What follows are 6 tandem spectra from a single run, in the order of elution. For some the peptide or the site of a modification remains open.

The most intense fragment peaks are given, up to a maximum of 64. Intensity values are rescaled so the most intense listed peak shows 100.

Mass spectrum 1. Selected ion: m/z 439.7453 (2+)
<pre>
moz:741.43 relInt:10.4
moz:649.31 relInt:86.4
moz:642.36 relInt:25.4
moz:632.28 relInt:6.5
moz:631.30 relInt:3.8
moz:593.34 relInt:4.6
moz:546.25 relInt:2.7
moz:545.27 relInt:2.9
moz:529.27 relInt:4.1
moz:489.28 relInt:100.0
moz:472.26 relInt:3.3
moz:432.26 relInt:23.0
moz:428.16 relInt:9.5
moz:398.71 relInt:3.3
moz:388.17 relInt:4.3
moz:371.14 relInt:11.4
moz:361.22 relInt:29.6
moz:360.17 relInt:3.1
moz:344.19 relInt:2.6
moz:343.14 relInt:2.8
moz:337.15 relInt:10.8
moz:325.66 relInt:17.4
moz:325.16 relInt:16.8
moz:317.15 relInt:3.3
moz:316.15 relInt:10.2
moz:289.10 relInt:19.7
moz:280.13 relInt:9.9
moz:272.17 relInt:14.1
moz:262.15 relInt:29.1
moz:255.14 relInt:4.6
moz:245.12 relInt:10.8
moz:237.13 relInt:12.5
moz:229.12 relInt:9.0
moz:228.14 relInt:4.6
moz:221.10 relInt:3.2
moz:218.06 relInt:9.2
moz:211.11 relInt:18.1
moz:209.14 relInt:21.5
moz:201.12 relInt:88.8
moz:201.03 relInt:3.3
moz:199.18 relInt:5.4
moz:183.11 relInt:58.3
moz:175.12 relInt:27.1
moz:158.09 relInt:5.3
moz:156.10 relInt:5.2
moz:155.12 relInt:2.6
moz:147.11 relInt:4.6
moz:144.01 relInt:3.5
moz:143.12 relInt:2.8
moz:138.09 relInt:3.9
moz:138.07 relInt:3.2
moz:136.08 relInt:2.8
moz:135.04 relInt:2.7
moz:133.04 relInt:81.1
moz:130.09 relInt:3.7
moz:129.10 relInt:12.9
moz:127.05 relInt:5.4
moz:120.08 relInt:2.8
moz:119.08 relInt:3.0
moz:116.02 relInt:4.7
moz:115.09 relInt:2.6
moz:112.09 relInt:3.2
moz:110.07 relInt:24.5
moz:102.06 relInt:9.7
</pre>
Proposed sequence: HVIQEPR
Posterior probability: 0.85
PTMs: none
Neutral mass: 877.476 Da
Order not fixed by the main ion series: Q4-E5
Ions assigned:
175.12,y1
272.17,y2
529.27,y4
642.36,y5
741.43,y6
237.13,b2
158.09,y1-NH3
255.14,y2-NH3
209.14,a2
102.06,imm. E
110.07,imm. H
112.09,imm. R-NH3

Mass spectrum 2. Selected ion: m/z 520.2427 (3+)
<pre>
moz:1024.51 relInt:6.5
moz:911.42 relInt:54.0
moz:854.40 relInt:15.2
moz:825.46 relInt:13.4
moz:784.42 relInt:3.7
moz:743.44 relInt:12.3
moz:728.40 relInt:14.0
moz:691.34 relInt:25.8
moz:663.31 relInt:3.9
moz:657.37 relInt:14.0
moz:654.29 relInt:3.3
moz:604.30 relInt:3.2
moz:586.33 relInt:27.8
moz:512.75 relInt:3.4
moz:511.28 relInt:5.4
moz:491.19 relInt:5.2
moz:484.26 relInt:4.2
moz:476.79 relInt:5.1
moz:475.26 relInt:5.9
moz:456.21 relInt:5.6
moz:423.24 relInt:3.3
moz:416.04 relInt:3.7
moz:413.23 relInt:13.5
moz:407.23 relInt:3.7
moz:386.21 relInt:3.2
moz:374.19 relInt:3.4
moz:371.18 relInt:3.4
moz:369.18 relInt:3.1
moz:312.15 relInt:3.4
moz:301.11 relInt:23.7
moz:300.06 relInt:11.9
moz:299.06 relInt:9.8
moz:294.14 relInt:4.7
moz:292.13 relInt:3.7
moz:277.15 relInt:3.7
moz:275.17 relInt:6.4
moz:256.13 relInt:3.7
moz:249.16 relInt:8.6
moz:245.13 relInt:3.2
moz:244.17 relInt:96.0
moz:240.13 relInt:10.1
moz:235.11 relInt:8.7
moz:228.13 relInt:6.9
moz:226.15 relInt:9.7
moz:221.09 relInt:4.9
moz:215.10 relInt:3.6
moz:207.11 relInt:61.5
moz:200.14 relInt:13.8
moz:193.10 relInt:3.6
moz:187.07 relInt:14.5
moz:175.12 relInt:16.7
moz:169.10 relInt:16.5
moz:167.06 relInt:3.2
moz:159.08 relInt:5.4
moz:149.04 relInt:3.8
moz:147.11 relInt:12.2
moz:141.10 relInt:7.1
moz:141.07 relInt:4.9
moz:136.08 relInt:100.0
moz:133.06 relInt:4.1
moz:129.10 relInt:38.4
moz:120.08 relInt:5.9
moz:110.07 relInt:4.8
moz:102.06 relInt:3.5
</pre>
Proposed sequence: AYGENIGYSEK(cam)DR
Posterior probability: 0.70
Lower-ranked matches: AYGENIGYSEKD(cam)R [0.05]
Neutral mass: 1557.706 Da
Ions assigned for the first candidate:
175.12,y1
475.26,y3
604.30,y4
691.34,y5
854.40,y6
911.42,y7
456.21,y7++
1024.51,y8
512.75,y8++
235.11,b2
292.13,b3
294.14,y4-NH3++
654.29,y11-NH3++
207.11,a2
301.11,int GEN
102.06,imm. E
136.08,imm. Y

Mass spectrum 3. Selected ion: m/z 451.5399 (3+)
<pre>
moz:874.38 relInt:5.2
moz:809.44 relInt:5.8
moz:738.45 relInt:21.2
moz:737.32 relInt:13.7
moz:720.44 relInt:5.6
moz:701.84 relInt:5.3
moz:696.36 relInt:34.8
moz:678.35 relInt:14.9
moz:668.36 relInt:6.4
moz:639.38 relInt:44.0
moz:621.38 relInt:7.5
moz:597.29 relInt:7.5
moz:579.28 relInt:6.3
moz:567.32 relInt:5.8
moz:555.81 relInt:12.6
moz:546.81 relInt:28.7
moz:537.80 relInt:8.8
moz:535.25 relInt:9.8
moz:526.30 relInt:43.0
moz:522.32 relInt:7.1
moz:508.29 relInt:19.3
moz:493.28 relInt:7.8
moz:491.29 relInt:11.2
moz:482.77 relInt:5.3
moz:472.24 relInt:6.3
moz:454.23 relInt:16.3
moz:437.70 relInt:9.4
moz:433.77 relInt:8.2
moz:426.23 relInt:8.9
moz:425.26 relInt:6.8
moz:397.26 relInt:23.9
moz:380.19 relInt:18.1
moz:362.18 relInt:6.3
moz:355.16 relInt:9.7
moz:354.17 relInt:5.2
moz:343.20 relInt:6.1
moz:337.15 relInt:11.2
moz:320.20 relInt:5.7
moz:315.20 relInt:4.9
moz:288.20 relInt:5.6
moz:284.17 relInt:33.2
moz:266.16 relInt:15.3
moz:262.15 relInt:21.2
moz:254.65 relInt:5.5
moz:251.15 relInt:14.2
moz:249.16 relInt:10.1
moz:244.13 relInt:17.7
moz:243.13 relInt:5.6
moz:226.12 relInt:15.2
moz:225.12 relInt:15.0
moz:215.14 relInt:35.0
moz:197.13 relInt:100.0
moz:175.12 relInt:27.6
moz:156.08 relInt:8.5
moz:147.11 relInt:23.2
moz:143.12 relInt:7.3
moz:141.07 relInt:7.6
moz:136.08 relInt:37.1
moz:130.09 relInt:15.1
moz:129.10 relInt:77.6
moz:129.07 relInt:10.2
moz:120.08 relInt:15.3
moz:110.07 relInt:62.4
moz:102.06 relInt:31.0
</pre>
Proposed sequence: IYAMHW(ox)GTDSR
Posterior probability: 0.70
Neutral mass: 1351.598 Da
Ions assigned:
175.12,y1
262.15,y2
535.25,y5
737.32,y6
874.38,y7
437.70,y7++
249.16,a2
320.20,a3
110.07,imm. H
136.08,imm. Y

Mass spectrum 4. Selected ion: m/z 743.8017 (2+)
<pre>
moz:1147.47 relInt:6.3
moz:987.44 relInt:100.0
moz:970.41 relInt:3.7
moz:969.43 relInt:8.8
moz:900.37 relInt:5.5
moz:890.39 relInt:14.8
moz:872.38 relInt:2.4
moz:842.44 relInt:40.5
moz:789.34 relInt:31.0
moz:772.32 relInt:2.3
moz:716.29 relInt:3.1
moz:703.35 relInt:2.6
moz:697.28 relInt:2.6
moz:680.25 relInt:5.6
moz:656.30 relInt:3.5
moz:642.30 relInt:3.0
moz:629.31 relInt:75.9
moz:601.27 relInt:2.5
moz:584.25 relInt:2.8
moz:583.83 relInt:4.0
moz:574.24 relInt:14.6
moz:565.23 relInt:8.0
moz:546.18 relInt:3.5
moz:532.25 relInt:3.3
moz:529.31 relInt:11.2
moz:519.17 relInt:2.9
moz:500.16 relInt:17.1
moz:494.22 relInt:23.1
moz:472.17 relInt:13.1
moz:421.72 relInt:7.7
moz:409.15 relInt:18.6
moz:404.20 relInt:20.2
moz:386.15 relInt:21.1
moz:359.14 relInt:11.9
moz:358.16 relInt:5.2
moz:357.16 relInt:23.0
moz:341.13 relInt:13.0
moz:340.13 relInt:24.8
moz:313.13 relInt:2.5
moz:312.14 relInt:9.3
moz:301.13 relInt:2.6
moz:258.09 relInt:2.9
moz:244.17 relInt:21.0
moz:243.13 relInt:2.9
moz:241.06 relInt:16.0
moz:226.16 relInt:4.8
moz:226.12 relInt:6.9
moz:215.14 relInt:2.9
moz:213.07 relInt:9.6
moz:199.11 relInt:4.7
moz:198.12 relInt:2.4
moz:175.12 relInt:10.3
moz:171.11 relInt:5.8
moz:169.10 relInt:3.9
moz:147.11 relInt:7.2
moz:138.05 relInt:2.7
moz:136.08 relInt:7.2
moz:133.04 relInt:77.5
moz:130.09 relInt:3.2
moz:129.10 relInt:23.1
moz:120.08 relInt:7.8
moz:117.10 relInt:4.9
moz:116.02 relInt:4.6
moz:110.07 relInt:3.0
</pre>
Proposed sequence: C(pyrocam)PVC(cam)PTC(cam)PQC(cam)PK
Posterior probability: 0.75
Neutral mass: 1485.589 Da
Ions assigned:
147.11,y1
244.17,y2
404.20,y3
532.25,y4
629.31,y5
789.34,y6
890.39,y7
987.44,y8
494.22,y8++
1147.47,y9
574.24,y9++
241.06,b2
340.13,b3
500.16,b4
129.10,y1-H2O
130.09,y1-NH3
226.16,y2-H2O
772.32,y6-NH3
872.38,y7-H2O
969.43,y8-H2O
970.41,y8-NH3
565.23,y9-H2O++
680.25,b6-H2O
116.02,a1
213.07,a2
312.14,a3
472.17,a4
171.11,int PT-CO
198.12,int PQ-CO
199.11,int PT
226.12,int PQ
258.09,int C(cam)P
341.13,int C(cam)PT-H2O
357.16,int PVC(cam)
359.14,int C(cam)PT
386.15,int C(cam)PQ
519.17,int C(cam)PTC(cam)
546.18,int C(cam)PQC(cam)
584.25,int PTC(cam)PQ
133.04,imm. C(cam)

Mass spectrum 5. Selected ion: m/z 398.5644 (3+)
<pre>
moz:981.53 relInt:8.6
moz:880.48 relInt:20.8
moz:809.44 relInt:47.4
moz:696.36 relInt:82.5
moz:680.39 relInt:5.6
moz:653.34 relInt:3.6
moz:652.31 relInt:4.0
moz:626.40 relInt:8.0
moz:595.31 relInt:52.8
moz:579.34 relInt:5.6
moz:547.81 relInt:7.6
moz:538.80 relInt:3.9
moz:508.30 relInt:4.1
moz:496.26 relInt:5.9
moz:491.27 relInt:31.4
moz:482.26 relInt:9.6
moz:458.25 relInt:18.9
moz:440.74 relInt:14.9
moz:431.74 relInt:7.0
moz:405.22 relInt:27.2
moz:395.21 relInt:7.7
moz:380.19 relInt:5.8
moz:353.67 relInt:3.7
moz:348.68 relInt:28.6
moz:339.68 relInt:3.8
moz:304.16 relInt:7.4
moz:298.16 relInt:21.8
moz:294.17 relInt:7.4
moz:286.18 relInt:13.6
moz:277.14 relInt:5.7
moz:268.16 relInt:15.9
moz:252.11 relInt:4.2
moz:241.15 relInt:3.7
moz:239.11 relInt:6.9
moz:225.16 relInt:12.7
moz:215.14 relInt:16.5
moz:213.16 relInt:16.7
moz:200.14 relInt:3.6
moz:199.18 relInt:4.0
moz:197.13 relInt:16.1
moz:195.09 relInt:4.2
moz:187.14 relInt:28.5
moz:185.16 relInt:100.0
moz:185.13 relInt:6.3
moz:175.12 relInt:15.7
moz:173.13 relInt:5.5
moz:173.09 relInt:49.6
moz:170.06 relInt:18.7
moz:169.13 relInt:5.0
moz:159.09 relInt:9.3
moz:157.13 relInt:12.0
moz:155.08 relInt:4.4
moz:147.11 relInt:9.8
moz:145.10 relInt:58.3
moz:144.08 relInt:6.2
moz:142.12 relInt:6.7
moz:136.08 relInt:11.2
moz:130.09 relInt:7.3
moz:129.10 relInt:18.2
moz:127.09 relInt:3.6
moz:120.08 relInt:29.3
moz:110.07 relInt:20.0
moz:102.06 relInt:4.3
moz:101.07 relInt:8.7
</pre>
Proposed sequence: VITALTHRPW
Posterior probability: 0.99
PTMs: none
Neutral mass: 1192.671 Da
Termini: one end was not made by the enzyme
Order not fixed by the main ion series: R8-W10
Ions assigned:
458.25,y3
595.31,y4
298.16,y4++
696.36,y5
348.68,y5++
809.44,y6
405.22,y6++
880.48,y7
440.74,y7++
294.17,y7+++
981.53,y8
491.27,y8++
547.81,y9++
213.16,b2
339.68,y5-H2O++
431.74,y7-H2O++
482.26,y8-H2O++
538.80,y9-H2O++
185.16,a2
145.10,int TA-CO
155.08,int TA-H2O
157.13,int AL-CO
173.09,int TA
185.13,int AL
187.14,int IT-CO
197.13,int IT-H2O
215.14,int IT
239.11,int TH
268.16,int ITA-H2O
286.18,int ITA
395.21,int THR
508.30,int LTHR
110.07,imm. H
159.09,imm. W

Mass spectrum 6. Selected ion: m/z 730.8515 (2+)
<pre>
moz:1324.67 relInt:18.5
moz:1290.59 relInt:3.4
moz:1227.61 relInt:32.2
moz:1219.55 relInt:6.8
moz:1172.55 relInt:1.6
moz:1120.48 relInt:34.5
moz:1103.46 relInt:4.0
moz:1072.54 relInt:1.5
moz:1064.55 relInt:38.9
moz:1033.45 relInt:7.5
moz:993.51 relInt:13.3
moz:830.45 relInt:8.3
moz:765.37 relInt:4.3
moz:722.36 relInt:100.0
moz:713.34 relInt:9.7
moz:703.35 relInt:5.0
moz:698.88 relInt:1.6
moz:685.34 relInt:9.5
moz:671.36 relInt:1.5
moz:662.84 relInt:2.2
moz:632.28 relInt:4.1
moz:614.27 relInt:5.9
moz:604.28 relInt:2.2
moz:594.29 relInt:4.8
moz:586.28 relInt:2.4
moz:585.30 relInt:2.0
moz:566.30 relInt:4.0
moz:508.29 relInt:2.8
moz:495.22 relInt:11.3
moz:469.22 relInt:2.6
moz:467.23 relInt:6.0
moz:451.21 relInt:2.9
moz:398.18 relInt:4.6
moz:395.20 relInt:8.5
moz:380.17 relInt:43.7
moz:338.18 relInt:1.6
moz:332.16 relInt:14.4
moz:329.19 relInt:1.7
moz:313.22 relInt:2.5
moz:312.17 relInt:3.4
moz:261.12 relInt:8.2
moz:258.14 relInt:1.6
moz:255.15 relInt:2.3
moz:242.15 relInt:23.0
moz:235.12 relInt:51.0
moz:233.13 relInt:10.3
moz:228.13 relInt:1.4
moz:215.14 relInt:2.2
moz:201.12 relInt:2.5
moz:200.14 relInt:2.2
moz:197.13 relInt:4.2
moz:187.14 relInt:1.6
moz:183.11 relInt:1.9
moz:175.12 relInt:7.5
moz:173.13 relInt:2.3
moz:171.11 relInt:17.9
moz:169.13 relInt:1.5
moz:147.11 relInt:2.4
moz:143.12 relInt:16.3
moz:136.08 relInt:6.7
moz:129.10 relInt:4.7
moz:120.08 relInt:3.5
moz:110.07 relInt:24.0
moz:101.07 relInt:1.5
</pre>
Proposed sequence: GLAVSD(-h2o)NGPC(cam)LGYR
Posterior probability: 0.85
PTMs: dehydration on D6 and carbamidomethylation on C10
Neutral mass: 1459.688 Da
Order not fixed by the main ion series: G1-L2, D6-G8, P9-C10
Ions assigned:
175.12,y1
338.18,y2
395.20,y3
508.29,y4
765.37,y6
1033.45,y9
1120.48,y10
1219.55,y11
1290.59,y12
171.11,b2
242.15,b3
1103.46,y10-NH3
143.12,a2
258.14,int AVS
136.08,imm. Y

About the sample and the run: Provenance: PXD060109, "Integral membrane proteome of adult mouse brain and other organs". The sample is from Mus musculus. Protease: trypsin.